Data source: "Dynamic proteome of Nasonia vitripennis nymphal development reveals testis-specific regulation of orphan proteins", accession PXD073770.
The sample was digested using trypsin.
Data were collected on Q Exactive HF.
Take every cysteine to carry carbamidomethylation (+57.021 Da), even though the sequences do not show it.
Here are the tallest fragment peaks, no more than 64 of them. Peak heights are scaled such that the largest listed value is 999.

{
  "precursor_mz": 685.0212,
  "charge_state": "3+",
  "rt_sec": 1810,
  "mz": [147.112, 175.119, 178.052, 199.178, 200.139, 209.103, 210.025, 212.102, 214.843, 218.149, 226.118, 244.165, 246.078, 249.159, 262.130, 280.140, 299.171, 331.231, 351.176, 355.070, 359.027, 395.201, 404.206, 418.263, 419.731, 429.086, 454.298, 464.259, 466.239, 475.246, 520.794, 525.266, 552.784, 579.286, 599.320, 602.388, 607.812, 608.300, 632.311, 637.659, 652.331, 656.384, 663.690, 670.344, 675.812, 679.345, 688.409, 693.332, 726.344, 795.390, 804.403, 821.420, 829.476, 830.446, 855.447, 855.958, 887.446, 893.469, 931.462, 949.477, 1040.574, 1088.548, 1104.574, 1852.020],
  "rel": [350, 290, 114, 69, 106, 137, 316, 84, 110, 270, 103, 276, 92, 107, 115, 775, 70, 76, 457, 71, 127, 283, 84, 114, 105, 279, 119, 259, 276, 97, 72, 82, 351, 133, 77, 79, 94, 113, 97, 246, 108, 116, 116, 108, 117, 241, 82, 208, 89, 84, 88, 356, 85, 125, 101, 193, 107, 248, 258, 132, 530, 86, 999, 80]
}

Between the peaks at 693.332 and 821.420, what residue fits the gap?
Delta = 128.088; match: lysine (K) (residue mass 128.095).

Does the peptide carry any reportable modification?
Yes, as follows: oxidation on M14.

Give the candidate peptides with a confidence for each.
AAHALDNKQPNGSM(ox)LASIAK
Probability correct: 99%
Lower-ranked matches: none found

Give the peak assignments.
y1: 147.112
y2-H2O: 200.139
internal AH: 209.103
internal PN: 212.102
y2: 218.149
internal QP: 226.118
b3-H2O: 262.130
b3: 280.140
y3: 331.231
b4: 351.176
y4: 418.263
b5: 464.259
b9-H2O++: 466.239
b9++: 475.246
y11++: 552.784
b6: 579.286
y6: 602.388
y12-H2O++: 607.812
y12-NH3++: 608.300
y18+++: 637.659
prec-CH4SO+++: 663.690
prec-NH3+++: 679.345
b7: 693.332
b14++: 726.344
y15++: 795.390
b8-NH3: 804.403
b8: 821.420
y9-CH4SO: 829.476
y17++: 887.446
y9: 893.469
b9-H2O: 931.462
b9: 949.477
y11-CH4SO: 1040.574
y11: 1104.574